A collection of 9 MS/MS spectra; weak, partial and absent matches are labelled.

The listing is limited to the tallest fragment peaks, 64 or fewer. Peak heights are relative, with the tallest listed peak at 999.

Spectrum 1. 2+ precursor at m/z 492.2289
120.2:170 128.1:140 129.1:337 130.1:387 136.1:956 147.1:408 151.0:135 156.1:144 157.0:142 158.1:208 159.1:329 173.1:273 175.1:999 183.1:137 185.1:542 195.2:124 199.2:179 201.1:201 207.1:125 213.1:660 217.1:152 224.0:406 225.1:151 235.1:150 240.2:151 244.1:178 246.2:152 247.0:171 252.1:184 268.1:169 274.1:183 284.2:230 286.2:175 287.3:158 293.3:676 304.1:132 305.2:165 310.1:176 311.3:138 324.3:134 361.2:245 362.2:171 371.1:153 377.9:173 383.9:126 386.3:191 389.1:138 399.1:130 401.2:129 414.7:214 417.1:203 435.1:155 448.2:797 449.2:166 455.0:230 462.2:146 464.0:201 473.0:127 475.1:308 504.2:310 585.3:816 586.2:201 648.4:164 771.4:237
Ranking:
#1 GT[Phospho]PSLSSVR - favoured, 80%
#2 GTPS[Phospho]LSSVR - outside chance, 15%
Same sequence; the site is what is uncertain.
Protein: Protocadherin 18 (Pcdh18, Q8VHR0)
Neutral mass: 982.443 Da
Interpreted peaks for the first candidate:
y1 +R	175.1
y2 +V	274.1
y3 +S	361.2
y4 +S	448.2
y6 +SL	648.4
y8 2+ +T[Phospho]P	464.0
y1-NH3	158.1
y4 13C	449.2

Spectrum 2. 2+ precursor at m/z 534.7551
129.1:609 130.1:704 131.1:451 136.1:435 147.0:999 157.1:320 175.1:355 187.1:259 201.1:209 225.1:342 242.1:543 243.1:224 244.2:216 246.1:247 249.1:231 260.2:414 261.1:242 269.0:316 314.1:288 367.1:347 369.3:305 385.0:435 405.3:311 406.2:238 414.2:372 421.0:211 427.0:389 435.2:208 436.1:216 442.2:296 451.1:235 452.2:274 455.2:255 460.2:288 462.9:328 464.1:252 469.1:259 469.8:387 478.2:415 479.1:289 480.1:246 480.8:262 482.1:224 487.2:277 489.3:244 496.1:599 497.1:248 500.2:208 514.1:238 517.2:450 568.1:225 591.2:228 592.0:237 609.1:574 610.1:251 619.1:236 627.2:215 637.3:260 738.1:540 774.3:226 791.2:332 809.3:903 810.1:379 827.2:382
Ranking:
#1 QLNNS[Phospho]TALK - uncertain, 50%
#2 QLNNST[Phospho]ALK - uncertain, 40%
Same sequence; the site is what is uncertain.
Protein: Tektin-1 (Tekt1, Q9DAJ2)
Neutral mass: 1067.496 Da
Interpreted peaks for the first candidate:
y1 +K	147.0
y2 +L	260.2
y7	827.2
y7 2+	414.2
b2 +QL	242.1
b5 +NNS[Phospho]	637.3
b6 +T	738.1
b7 +A	809.3
y3-NH3	314.1
b2-NH3	225.1
b4-H2O	452.2
b5-H2O	619.1
b7-H2O	791.2
b7 13C	810.1

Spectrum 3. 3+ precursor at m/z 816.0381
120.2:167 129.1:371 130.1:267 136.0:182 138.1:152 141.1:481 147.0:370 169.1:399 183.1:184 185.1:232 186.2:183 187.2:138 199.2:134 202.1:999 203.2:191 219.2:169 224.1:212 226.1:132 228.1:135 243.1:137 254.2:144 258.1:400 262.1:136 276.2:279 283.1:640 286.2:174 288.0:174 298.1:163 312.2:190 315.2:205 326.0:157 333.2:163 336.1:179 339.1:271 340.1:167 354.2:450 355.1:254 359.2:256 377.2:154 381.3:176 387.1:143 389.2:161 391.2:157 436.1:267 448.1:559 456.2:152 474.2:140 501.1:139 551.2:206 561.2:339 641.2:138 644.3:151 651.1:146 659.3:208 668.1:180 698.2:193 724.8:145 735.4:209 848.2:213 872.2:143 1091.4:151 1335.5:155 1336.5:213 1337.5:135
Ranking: no confident match
Neutral mass: 2445.092 Da

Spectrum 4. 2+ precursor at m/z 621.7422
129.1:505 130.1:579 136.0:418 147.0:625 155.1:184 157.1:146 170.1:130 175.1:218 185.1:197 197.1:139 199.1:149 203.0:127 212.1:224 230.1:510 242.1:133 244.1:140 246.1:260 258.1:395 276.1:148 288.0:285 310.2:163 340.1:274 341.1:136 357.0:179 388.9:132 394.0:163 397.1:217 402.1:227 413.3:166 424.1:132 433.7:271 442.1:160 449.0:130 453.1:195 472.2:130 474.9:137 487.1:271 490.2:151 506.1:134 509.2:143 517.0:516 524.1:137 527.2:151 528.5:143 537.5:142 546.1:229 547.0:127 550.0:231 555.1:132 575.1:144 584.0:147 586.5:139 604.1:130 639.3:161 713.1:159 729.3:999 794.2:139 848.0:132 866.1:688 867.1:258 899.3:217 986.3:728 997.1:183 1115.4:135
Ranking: no peptide assigned
Neutral mass: 1241.470 Da

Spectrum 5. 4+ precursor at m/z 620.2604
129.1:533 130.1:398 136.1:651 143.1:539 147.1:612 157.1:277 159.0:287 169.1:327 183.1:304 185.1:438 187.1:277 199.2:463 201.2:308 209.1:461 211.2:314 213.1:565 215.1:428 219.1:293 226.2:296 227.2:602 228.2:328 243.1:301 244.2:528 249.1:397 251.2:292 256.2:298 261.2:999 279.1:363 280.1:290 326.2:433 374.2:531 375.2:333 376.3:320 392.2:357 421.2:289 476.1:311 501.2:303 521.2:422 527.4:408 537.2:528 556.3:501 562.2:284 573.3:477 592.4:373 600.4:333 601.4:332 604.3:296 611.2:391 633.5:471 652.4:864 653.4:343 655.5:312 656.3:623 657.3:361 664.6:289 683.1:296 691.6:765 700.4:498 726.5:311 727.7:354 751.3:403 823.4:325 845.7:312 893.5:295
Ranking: unknown
Neutral mass: 2477.012 Da

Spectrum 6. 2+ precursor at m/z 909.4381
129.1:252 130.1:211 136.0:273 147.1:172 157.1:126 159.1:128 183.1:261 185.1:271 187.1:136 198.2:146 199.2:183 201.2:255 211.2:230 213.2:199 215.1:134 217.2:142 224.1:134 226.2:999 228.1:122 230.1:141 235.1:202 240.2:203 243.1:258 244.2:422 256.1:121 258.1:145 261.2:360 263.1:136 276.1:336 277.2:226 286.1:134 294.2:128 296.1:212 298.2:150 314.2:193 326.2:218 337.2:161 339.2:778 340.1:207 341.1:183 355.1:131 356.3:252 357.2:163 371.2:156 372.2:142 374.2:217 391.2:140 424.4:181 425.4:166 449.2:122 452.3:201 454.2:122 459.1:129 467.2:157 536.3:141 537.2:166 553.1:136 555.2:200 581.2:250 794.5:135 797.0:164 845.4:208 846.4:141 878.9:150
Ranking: not identified
Neutral mass: 1816.862 Da

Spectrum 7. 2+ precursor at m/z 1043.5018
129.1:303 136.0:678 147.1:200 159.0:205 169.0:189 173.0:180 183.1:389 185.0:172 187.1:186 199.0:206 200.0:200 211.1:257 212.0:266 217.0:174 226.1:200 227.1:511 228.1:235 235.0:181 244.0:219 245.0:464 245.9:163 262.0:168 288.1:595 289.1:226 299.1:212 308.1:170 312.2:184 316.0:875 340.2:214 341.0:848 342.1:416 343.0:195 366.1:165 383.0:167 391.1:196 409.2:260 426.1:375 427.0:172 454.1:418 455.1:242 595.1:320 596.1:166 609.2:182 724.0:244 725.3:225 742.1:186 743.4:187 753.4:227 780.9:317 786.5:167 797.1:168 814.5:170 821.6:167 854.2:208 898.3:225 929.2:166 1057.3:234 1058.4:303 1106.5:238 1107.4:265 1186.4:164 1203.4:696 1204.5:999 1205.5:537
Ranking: unassigned
Neutral mass: 2084.989 Da

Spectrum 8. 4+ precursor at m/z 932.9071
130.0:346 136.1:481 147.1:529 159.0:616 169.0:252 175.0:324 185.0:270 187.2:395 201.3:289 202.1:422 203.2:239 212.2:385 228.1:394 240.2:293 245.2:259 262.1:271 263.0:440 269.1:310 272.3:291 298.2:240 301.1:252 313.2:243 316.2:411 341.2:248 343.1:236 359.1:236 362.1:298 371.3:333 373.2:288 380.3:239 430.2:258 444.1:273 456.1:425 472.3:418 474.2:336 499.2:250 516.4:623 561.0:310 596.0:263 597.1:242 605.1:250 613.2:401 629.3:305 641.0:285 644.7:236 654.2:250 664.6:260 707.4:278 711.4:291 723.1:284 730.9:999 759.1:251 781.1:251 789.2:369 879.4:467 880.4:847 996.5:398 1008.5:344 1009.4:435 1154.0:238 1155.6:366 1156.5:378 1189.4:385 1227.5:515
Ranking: unidentified
Neutral mass: 3727.599 Da

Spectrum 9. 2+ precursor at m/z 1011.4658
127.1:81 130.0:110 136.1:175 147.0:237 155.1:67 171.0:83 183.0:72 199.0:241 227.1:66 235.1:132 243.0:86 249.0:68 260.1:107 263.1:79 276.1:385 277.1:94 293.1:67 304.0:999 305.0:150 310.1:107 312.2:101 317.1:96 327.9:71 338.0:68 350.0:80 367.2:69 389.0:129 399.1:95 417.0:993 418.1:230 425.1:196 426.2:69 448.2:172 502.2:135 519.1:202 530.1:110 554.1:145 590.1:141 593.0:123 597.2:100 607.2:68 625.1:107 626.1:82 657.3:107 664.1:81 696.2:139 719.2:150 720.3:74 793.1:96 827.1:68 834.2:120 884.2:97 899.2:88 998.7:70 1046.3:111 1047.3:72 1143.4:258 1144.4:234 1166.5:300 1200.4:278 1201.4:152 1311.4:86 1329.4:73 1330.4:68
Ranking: unknown
Neutral mass: 2020.917 Da

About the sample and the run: The sample originates from Mus musculus. Source instrument: Orbitrap Fusion Lumos. Fragment m/z values are accurate only to about 0.5.